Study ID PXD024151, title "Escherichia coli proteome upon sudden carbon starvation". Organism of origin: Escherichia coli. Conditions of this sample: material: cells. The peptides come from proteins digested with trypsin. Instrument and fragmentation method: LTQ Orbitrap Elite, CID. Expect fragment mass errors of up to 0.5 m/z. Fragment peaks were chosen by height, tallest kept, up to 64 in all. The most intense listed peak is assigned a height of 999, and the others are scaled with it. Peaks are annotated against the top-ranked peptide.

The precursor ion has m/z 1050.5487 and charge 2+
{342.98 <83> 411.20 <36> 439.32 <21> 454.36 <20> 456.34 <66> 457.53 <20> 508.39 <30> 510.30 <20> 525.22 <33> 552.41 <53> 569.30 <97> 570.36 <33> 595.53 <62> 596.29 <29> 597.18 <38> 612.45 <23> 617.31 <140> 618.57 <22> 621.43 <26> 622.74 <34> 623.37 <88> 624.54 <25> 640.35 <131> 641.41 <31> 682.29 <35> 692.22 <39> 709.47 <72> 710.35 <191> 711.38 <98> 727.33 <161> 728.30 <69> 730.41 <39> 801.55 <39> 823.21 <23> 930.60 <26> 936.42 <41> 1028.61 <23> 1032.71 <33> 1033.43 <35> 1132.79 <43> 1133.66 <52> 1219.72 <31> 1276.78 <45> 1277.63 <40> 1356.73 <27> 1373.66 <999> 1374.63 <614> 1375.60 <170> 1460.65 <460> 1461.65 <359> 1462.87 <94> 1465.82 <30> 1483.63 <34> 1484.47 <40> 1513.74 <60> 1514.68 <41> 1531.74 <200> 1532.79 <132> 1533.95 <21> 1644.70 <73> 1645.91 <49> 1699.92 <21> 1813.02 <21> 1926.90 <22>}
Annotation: 342.98: b(3), 439.32: b(4)-NH3, 456.34: b(4), 457.53: b(4)+i, 552.41: b(5)-NH3, 569.30: b(5), 570.36: b(5)+i, 612.45: a(6), 617.31: y(5), 623.37: b(6)-NH3, 624.54: b(6)-NH3+i, 640.35: b(6), 641.41: b(6)+i, 709.47: b(7)-H2O, 710.35: b(7)-NH3, 711.38: b(7)-NH3+i, 727.33: b(7), 728.30: b(7)+i, 730.41: y(6), 801.55: y(7), 930.60: y(8), 1219.72: y(11), 1373.66: y(13), 1374.63: y(13)+i, 1460.65: y(14), 1461.65: y(14)+i, 1465.82: b(15)-H2O, 1483.63: b(15), 1513.74: y(15)-H2O, 1531.74: y(15), 1532.79: y(15)+i, 1644.70: y(16)
Rank 1: DNLLLASPGSSDEALSEILR
How sure: 99%
Modified residues: none
Formula: C89H150N24O34
Explained intensity: 78%
Bond coverage: 10 of 19
Source protein: Glutathione/L-cysteine transport system ATP-binding/permease protein CydC (cydC, P23886)
Location: 432-451
Species: Escherichia coli
Neutral mass: 2099.083 Da
Residues the ladder does not order: D1-L3, P8-G9, S10-D12, S16-R20